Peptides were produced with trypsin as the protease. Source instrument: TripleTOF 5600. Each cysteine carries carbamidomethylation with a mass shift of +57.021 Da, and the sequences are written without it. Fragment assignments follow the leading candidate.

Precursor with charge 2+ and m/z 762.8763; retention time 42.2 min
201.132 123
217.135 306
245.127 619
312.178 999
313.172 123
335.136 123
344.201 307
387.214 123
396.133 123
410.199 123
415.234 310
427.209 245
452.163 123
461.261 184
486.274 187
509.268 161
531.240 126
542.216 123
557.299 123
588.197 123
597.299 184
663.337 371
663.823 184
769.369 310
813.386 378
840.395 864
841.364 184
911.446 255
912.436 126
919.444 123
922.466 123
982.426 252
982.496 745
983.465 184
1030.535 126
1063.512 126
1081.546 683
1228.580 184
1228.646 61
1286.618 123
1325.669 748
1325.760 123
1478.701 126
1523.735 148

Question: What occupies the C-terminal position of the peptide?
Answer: R, that is, arginine.

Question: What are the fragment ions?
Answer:
y2 +HR: 312.178
y3 +D: 427.209
y6 +NID: 769.369
y7 +A: 840.395
y8 +A: 911.446
y9 +A: 982.496
y10 +V: 1081.546
y12 +PF: 1325.669
y12++: 663.337
y10-H2O: 1063.512
b6-NH3: 597.299
PFV internal: 344.201
PFVA internal: 415.234
PFVAA internal: 486.274

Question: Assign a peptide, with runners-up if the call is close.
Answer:
1) AQPFVAAANIDDHR (confidence 90%)

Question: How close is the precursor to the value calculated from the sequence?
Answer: From the calculated m/z, 762.8813, an error of -6.6 ppm follows.

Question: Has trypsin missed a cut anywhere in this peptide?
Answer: None.